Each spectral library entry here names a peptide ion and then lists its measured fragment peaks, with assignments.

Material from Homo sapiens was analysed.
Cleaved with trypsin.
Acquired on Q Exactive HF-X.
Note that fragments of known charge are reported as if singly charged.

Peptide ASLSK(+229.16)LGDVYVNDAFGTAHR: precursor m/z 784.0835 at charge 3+
101.07 [5], 110.07 [30] [imm(H)], 120.08 [16] [imm(F)], 136.08 [65] [imm(Y)], 155.08 [7], 158.09 [9] [y1-17], 159.08 [15] [b2], 173.13 [12] [int. SL-28]
173.15 [7], 175.12 [58] [y1], 201.12 [10] [int. SL], 209.10 [5] [int. AH], 230.08 [10] [int. ND], 230.17 [100] [whole tag], 235.14 [25] [int. VY-28], 248.18 [11]
252.15 [12], 254.15 [14] [b3-18], 263.14 [16] [int. VY], 286.14 [19] [int. LGD], 295.15 [15] [y2-17], 301.12 [9] [int. NDA], 312.18 [13] [y2], 313.25 [9]
329.15 [6] [int. VND], 330.27 [6], 357.21 [6], 366.19 [5] [y3-17], 376.28 [24], 383.22 [9] [y3], 427.29 [23] [int. SK(+229.16)-18], 445.30 [16] [int. SK(+229.16)]
475.35 [7], 540.37 [10] [int. LSK(+229.16)-18], 541.29 [40] [y5], 558.38 [15] [int. LSK(+229.16)], 587.34 [7], 627.40 [11], 643.40 [20] [int. K(+229.16)LGD], 688.35 [37] [y6]
688.46 [7] [a5], 698.44 [10] [b5-18], 716.38 [7], 716.45 [24] [b5], 730.43 [41], 742.51 [17], 759.39 [68] [y7], 829.54 [10] [b6]
843.52 [18], 844.44 [8], 874.42 [9] [y8], 875.42 [16], 931.55 [6], 945.49 [7], 972.44 [8], 988.46 [20] [y9]
989.47 [45], 1001.59 [59] [b8], 1070.51 [6] [y10-17], 1088.53 [35], 1100.66 [14] [b9], 1251.60 [25], 1264.72 [7], 1391.73 [9]
Posterior probability: 0.99